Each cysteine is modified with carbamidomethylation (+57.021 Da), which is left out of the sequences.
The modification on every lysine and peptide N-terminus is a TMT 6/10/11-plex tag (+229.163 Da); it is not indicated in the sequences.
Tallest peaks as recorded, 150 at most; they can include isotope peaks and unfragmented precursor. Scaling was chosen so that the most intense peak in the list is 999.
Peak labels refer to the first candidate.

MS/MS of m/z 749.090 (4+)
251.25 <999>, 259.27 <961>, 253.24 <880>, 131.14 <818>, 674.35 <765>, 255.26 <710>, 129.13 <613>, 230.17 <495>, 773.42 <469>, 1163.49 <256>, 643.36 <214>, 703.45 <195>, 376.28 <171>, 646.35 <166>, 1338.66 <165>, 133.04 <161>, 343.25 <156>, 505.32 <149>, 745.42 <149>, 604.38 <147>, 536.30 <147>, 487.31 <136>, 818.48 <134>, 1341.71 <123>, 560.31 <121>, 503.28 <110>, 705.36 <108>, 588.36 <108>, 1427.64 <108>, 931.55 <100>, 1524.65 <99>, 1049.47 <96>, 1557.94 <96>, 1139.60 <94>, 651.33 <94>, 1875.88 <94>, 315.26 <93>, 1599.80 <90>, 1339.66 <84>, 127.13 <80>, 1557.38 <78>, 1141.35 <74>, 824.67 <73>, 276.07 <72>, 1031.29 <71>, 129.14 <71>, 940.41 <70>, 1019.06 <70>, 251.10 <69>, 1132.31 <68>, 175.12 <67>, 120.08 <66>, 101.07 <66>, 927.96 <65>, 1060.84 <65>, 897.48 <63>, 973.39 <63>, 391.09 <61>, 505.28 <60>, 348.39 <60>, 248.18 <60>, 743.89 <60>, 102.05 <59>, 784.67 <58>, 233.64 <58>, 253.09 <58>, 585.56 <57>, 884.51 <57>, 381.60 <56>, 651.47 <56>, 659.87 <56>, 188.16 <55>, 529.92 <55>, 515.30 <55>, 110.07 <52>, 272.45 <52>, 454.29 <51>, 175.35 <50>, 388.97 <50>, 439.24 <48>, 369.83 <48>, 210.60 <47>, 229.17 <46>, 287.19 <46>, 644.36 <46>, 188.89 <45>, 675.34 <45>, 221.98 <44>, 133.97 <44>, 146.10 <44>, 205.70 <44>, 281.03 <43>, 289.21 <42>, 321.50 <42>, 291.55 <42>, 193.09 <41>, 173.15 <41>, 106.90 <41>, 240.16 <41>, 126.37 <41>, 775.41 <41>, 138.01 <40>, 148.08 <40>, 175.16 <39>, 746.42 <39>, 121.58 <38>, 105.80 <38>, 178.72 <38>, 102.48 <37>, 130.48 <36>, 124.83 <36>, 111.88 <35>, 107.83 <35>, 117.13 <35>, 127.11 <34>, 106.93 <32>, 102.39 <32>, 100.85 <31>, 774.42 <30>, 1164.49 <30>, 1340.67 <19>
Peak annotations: y1 +K (376.28), y2 +C (536.30), y3 +D (651.33), y5 +EC (940.41), b1 +I (343.25), b2 +C (503.28), b3 +G (560.31), b4 +N (674.35), b5 +V (773.42), b8 +CDD (1163.49), a1 (315.26), a4 (646.35), a5 (745.42), Imm-E (102.05), Imm-C(cam) (133.04), whole tag (230.17), tag reporter (127.13), tag reporter (129.13), tag reporter (129.14), tag reporter (131.14), a5 iso1 (746.42), b5 iso1 (774.42), b8 iso1 (1164.49)
Likeliest peptide: ICGNVCDDMDGTEKECDCK
Confidence: 0.99
Monoisotopic mass: 2992.3313 Da
Backbone bonds with an ion: 10 of 18
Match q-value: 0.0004
Observed mass: 2992.331 Da
Order taken from the database: C6-D8, M9-K14, E15-C16

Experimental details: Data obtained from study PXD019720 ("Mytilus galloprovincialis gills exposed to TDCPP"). Biological source: Mytilus galloprovincialis. Recorded for this sample: run type: fraction series; material: gills; mixed conditions: control, solvent control (acetone) and TDCPP 10 µg/L at 7 and 28 days; extract: high pH reversed-phase peptide fraction; fraction: fraction 3. The proteins had been digested by trypsin. The instrument used was LTQ Orbitrap Elite.